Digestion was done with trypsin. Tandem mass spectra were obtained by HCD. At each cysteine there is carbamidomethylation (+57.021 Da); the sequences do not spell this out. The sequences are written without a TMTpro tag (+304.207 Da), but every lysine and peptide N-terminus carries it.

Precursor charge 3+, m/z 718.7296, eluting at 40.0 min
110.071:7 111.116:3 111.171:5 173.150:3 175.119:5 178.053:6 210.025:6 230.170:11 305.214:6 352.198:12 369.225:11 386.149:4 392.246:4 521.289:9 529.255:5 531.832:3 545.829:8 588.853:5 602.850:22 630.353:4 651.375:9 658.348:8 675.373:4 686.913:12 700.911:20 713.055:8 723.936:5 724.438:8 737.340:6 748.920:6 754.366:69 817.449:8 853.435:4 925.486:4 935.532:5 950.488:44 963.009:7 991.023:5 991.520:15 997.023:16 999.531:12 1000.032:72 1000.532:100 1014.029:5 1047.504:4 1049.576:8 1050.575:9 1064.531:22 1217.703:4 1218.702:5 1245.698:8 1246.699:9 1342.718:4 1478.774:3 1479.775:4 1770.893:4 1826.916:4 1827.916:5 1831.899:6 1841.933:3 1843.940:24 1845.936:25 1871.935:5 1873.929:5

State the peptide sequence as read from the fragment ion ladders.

The precursor ion (m/z 718.7296, charge 3+) has a neutral mass of 2153.167 Da.

y ladder as read from the C-terminus, with water plus a proton (19.018) as the base:
y1 175.119: +156.101 = R
y3 369.225: +194.106 = perhaps P + P
y4 529.255: +160.030 = C(+57.02)
y6 754.366: +225.111 = a gap, perhaps P + Q
y7 853.435: +99.069 = V
y8 950.488: +97.053 = P
y9 1064.531: +114.043 = N
From the last y ion to the whole peptide (MH+): 1089.64 = an unassigned stretch

b-ion ladder, read starting at the N-terminus, from a single proton (1.007):
b1 392.246: +391.239 = S with the terminal +304.21
b2 521.289: +129.043 = E
b3 658.348: +137.059 = H

Joining the ladders at b 658.348 and y 1064.531: 432.30 = K(+304.21)

Putting the steps together: SEHKNPV{225.111}C{194.106}R. This is not a full sequence.

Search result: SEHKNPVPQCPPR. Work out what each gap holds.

225.111 Da is PQ, whose residues add up to 225.111.
194.106 Da is PP, whose residues add up to 194.106.
Whole peptide: calculated 2153.166 Da, measured 2153.167.

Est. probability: 99%
Labelled peaks: 754.366 y6, 950.488 y8, 602.850 b5++, 1064.531 y9, 700.911 b7++, 352.198 y3-NH3, 369.225 y3, 521.289 b2, 651.375 b6++, 545.829 b4++, 713.055 parent-NH3+++, 658.348 b3, 817.449 y11++, 110.071 imm(H), 748.920 y10++, 737.340 y6-NH3, 305.214 intact tag, 175.119 y1, 529.255 y4, 630.353 a3, 392.246 b1, 386.149 int PQC, 853.435 y7, 1047.504 y9-NH3